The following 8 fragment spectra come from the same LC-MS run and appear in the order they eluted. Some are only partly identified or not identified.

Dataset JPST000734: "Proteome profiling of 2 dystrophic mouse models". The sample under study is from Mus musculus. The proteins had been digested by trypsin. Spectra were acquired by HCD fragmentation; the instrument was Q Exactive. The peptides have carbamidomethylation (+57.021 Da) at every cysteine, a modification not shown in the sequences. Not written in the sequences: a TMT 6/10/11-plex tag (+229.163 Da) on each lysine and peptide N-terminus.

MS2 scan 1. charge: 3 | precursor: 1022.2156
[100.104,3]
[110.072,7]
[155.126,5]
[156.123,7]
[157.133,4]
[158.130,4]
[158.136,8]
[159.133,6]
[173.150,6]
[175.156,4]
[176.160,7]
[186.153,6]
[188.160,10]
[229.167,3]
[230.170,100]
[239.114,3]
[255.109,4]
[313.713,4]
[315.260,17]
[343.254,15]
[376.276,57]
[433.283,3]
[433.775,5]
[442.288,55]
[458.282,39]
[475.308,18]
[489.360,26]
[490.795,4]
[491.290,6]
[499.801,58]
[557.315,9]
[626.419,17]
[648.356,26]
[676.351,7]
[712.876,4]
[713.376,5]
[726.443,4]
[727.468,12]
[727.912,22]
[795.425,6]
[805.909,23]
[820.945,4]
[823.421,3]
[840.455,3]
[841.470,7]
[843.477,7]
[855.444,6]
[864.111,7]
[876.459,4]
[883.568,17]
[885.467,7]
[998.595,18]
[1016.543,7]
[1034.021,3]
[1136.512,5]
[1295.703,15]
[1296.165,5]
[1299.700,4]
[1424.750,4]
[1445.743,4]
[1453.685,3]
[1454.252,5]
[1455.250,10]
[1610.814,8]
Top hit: IDW[Dioxidation]FKDEADVLEDDRTHIK
Assignment confidence: 90%
Could also be: none
Share of listed intensity explained: 80%
Bond coverage: 15 of 18
Peak annotations: y1+ 376.276; y2+ 489.360; y3+ 626.419; y3++ 313.713; y4+ 727.468; y5+ 883.568; y5++ 442.288; y6+ 998.595; y6++ 499.801; y7++ 557.315; y10++ 727.912; y12++ 820.945; y13++ 885.467; b1+ 343.254; b2+ 458.282; b3+ 676.351; b4+ 823.421; b6+ 1295.703; b6++ 648.356; b7+ 1424.750; b7++ 712.876; b9+ 1610.814; b9++ 805.909; b10++ 855.444; b13++ 1034.021; y5-H2O++ 433.283; y5-NH3++ 433.775; y6-H2O++ 490.795; y6-NH3++ 491.290; y13-H2O++ 876.459; a1+ 315.260; a4+ 795.425; precursor-NH3+++ 1016.543; int TH 239.114; immonium H 110.072; intact tag 230.170; b7++ 13C 713.376

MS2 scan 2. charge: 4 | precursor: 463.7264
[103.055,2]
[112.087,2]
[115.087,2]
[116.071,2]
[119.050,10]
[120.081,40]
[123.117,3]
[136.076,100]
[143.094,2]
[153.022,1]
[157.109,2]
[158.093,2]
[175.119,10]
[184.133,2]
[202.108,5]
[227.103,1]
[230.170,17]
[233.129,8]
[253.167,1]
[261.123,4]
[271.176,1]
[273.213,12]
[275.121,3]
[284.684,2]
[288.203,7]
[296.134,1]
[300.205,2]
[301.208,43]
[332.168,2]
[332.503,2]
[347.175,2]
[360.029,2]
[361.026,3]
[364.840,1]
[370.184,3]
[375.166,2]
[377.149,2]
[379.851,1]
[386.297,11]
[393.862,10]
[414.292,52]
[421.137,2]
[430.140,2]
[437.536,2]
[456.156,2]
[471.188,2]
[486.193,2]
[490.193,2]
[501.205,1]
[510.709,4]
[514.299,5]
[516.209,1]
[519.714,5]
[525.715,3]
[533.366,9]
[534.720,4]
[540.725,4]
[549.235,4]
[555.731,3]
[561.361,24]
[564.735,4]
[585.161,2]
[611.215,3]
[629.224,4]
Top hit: ALFYPYNDSPELR, carrying a calcium ion in place of two protons (+37.947 Da) at an undetermined site
Assignment confidence: 90%
Could also be: none
Peak annotations: y1+ 175.119; y2+ 288.203; y4+ 514.299; y8++ 516.209; y9++ 564.735; b1+ 301.208; b2+ 414.292; b3+ 561.361; y1-H2O+ 157.109; y1-NH3+ 158.093; y2-NH3+ 271.176; y9-H2O++ 555.731; a1+ 273.213; a2+ 386.297; a3+ 533.366; int PE 227.103; int YP-CO 233.129; int YP 261.123; int PYN 375.166; immonium R-NH3 112.087; immonium F 120.081; immonium Y 136.076; intact tag 230.170

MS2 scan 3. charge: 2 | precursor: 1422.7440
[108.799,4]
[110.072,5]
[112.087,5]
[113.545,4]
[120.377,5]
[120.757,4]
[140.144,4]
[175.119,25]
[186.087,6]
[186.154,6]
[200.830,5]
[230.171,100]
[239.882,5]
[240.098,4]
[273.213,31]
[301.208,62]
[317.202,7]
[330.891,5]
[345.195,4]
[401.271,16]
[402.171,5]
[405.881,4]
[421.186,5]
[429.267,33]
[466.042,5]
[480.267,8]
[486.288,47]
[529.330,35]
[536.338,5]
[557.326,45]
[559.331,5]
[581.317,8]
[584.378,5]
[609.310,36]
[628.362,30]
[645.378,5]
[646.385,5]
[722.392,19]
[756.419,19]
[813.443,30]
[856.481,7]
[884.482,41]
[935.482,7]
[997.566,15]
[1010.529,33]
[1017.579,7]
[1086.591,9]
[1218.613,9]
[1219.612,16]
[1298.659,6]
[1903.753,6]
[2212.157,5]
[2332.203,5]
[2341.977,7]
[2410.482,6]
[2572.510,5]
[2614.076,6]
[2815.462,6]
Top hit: AQGAAQGAIWGAVVDTQNTEQTLQR as its M+2 isotope
Assignment confidence: 98%
Could also be: none
Share of listed intensity explained: 67%
Bond coverage: 11 of 24
Peak annotations: y1+ 175.119; y10+ 1218.613; b1+ 301.208; b2+ 429.267; b3+ 486.288; b4+ 557.326; b5+ 628.362; b6+ 756.419; b7+ 813.443; b8+ 884.482; b9+ 997.566; a1+ 273.213; a2+ 401.271; a4+ 529.330; a8+ 856.481; int QG 186.087; immonium R-NH3 112.087; intact tag 230.171; y10+ 13C 1219.612

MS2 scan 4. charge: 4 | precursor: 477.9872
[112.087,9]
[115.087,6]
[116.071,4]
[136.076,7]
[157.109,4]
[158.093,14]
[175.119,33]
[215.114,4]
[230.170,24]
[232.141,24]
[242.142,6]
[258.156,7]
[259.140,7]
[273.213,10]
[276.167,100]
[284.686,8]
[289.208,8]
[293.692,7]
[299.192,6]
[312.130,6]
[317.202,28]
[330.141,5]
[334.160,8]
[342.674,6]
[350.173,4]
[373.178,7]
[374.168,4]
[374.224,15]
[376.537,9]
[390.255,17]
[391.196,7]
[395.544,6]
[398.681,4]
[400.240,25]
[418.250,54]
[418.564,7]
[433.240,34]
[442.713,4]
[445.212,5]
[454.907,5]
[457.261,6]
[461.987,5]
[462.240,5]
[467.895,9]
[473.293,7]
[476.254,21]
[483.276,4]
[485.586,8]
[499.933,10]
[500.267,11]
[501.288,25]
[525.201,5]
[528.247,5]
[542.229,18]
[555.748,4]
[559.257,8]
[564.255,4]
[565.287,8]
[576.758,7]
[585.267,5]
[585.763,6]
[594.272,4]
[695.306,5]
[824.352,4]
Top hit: STM[Oxidation]INYLLGLEDTR and a calcium ion in place of two protons (+37.947 Da), position not fixed by the fragments
Assignment confidence: 90%
Could also be: none
Peak annotations: y1+ 175.119; y2+ 276.167; y3+ 391.196; b1+ 317.202; b2+ 418.250; b3+ 565.287; y1-H2O+ 157.109; y1-NH3+ 158.093; y2-H2O+ 258.156; y2-NH3+ 259.140; y3-NH3+ 374.168; y7-NH3+ 824.352; b2-H2O+ 400.240; b3-CH4SO+ 501.288; a1+ 289.208; a2+ 390.255; precursor-CH4SO++++ 461.987; immonium R-NH3 112.087; immonium Y 136.076; intact tag 230.170; precursor-CH4SO++++ 13C 462.240

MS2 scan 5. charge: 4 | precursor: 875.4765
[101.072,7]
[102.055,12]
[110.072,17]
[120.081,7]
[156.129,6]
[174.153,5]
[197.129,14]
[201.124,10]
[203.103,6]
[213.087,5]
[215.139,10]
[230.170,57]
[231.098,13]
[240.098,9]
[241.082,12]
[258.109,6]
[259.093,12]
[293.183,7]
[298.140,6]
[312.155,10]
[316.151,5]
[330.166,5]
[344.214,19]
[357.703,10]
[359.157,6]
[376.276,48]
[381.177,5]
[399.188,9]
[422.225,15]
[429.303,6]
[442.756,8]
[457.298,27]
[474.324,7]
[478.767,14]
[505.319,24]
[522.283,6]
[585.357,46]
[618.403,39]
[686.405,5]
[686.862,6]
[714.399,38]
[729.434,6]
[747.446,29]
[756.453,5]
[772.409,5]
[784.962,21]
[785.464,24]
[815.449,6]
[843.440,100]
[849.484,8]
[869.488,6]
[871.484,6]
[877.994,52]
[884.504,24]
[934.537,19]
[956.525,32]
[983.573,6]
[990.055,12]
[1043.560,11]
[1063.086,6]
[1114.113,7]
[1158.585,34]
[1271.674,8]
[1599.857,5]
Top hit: NLQEEISDLTEQLGEGGKNVHELEK as its M+2 isotope
Assignment confidence: 99%
Could also be: none
Share of listed intensity explained: 88%
Bond coverage: 21 of 24
Peak annotations: y1+ 376.276; y2+ 505.319; y3+ 618.403; y4+ 747.446; y5+ 884.504; y5++ 442.756; y6+ 983.573; y9++ 756.453; y10++ 784.962; y11++ 849.484; y12++ 877.994; y13++ 934.537; y15++ 1063.086; b1+ 344.214; b2+ 457.298; b3+ 585.357; b4+ 714.399; b5+ 843.440; b6+ 956.525; b7+ 1043.560; b8+ 1158.585; b9+ 1271.674; y4-H2O+ 729.434; y12-NH3++ 869.488; y14-NH3++ 990.055; a2+ 429.303; a4+ 686.405; a5+ 815.449; int LT-H2O 197.129; int IS 201.124; int TE-CO 203.103; int TE-H2O 213.087; int LT 215.139; int TE 231.098; int QE-H2O 240.098; int EE-H2O 241.082; int QE 258.109; int EE 259.093; int ISD-H2O 298.140; int EIS-H2O 312.155; int ISD 316.151; int EIS 330.166; int TEQ 359.157; immonium Q 101.072; immonium E 102.055; immonium H 110.072; intact tag 230.170; y10++ 13C 785.464

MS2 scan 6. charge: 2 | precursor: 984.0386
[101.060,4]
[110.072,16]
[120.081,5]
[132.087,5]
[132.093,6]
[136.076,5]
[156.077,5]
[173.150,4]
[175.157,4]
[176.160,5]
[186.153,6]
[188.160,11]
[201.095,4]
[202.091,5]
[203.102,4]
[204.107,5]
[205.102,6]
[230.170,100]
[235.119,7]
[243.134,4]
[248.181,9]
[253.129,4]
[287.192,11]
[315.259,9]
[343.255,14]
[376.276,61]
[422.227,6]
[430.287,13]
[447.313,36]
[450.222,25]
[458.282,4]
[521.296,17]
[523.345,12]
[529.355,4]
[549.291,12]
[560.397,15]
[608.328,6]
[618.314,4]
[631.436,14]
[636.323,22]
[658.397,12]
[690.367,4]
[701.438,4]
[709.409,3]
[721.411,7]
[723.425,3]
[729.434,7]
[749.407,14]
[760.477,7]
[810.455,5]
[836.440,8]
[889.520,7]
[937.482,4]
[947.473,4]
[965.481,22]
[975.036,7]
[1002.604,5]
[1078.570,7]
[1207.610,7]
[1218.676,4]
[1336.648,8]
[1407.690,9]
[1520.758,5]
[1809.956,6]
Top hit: GM[Dioxidation]VSLSEIEEALAK
Assignment confidence: 90%
Could also be: none
Share of listed intensity explained: 69%
Bond coverage: 13 of 13
Peak annotations: y1+ 376.276; y2+ 447.313; y3+ 560.397; y4+ 631.436; y5+ 760.477; y6+ 889.520; y7+ 1002.604; y9+ 1218.676; b1+ 287.192; b2+ 450.222; b3+ 549.291; b4+ 636.323; b5+ 749.407; b6+ 836.440; b7+ 965.481; b8+ 1078.570; b9+ 1207.610; b10+ 1336.648; b11+ 1407.690; y2-NH3+ 430.287; b4-H2O+ 618.314; b7-H2O+ 947.473; a2+ 422.227; a3+ 521.296; a4+ 608.328; a5+ 721.411; a7+ 937.482; precursor-H2O++ 975.036; int EI 243.134; intact tag 230.170

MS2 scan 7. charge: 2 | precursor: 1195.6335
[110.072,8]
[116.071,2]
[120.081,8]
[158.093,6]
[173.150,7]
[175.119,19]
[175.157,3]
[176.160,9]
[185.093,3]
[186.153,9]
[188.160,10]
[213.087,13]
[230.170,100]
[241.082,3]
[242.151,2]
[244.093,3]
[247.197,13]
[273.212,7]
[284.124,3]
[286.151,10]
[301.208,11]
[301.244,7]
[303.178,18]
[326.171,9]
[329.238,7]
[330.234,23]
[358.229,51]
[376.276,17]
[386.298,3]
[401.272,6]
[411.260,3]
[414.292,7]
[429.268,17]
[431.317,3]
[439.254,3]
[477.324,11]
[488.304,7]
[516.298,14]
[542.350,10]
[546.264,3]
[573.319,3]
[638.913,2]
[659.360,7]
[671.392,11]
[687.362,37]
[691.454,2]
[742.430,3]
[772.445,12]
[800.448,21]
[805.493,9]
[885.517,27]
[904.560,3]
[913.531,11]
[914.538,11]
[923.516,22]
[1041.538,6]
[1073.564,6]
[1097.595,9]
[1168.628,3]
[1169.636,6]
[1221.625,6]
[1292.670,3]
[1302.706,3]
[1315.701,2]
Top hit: QASGNLLCFAPDLIINEQR as its M+2 isotope
Assignment confidence: 99%
Could also be: none
Share of listed intensity explained: 66%
Bond coverage: 14 of 18
Peak annotations: y1+ 175.119; y2+ 303.178; y4+ 546.264; y7+ 885.517; y9+ 1097.595; y10+ 1168.628; y11+ 1315.701; b1+ 358.229; b2+ 429.268; b3+ 516.298; b4+ 573.319; b5+ 687.362; b6+ 800.448; b7+ 913.531; b8+ 1073.564; y1-NH3+ 158.093; y2-NH3+ 286.151; b2-H2O+ 411.260; a1+ 330.234; a2+ 401.272; a3+ 488.304; int PD-CO 185.093; int PD 213.087; int NE 244.093; int APD 284.124; int PDL 326.171; int PDLI 439.254; immonium F 120.081; intact tag 230.170; b7+ 13C 914.538; y10+ 13C 1169.636

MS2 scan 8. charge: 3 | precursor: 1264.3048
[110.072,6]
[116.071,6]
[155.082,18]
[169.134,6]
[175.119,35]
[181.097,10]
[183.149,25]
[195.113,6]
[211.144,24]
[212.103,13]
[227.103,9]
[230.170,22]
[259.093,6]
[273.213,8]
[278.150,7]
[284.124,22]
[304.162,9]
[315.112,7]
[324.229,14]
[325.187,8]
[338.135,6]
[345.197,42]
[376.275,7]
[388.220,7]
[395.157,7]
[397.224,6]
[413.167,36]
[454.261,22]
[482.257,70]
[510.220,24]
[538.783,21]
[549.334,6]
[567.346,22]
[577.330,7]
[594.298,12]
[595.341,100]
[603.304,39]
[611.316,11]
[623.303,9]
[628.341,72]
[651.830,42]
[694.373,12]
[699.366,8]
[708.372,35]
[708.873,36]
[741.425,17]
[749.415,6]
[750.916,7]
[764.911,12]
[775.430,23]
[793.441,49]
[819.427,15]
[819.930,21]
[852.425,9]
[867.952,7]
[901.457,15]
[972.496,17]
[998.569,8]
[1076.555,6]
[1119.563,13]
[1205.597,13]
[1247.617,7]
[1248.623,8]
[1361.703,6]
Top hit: DHLPTPGEEPLILM[Oxidation]CGPPPMIQFACLPNLER as its M+3 isotope
Assignment confidence: 50%
Could also be: DHLPTPGEEPLILMCGPPPM[Oxidation]IQFACLPNLER as its M+3 isotope - 40%
These differ only in where the modification sits.
Peak annotations under the best match: y1+ 175.119; y2+ 304.162; y5+ 628.341; y6+ 741.425; y7+ 901.457; y8+ 972.496; y9+ 1119.563; y10+ 1247.617; b1+ 345.197; b2+ 482.257; b3+ 595.341; b5+ 793.441; b5++ 397.224; b8+ 1076.555; b8++ 538.783; b9+ 1205.597; b9++ 603.304; b10++ 651.830; b11++ 708.372; b12++ 764.911; y5-NH3+ 611.316; b3-H2O+ 577.330; b5-H2O+ 775.430; b5-H2O++ 388.220; b9-H2O++ 594.298; b11-H2O++ 699.366; a2+ 454.261; a3+ 567.346; int PG 155.082; int LP-CO 183.149; int PP 195.113; int LP 211.144; int PN 212.103; int EP 227.103; int EE 259.093; int PGE 284.124; int CGP 315.112; int PLI 324.229; int LPN 325.187; int PGEE 413.167; int PGEEP 510.220; int PGEEPL 623.303; immonium H 110.072; intact tag 230.170; b11++ 13C 708.873; y10+ 13C 1248.623